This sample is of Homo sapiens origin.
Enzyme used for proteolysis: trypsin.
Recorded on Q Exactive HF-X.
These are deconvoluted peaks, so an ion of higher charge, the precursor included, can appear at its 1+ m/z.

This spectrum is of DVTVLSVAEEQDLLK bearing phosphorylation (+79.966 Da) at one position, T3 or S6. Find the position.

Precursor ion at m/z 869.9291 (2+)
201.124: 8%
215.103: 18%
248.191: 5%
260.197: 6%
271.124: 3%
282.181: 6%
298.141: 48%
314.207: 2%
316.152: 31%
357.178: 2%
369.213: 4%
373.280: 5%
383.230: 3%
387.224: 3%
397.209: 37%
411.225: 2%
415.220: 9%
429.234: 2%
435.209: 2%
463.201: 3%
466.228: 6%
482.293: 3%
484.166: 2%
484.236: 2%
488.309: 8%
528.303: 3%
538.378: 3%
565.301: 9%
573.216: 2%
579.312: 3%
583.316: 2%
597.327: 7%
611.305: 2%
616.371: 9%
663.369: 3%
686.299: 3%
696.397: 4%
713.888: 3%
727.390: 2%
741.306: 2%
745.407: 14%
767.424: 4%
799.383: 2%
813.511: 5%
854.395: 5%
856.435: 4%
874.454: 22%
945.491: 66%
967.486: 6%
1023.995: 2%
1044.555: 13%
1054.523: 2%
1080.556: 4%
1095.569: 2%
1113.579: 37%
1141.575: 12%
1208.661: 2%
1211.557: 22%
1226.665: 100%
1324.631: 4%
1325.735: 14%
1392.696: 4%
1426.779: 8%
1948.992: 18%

b3 at 316.152, b4 at 415.220 and y10 at 1211.557: consistent with S6, not with T3. The modification sits at S6, so the peptide is DVTVLS(+79.97)VAEEQDLLK.

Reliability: 0.99
Ions assigned:
mz,ion
260.20,y2
373.28,y3
488.31,y4
616.37,y5
745.41,y6
874.45,y7
945.49,y8
1044.56,y9
1211.56,y10
1324.63,y11
215.10,b2
316.15,b3
415.22,b4
528.30,b5
856.44,y7-H2O
1113.58,y10-H3PO4
1226.67,y11-H3PO4
1325.74,y12-H3PO4
663.37,y12-H3PO4^2
1426.78,y13-H3PO4
713.89,y13-H3PO4^2
298.14,b3-H2O
397.21,b4-H2O
597.33,b6-H3PO4
696.40,b7-H3PO4
767.42,b8-H3PO4
387.22,a4
201.12,int. VT
314.21,int. TVL
357.18,int. QDL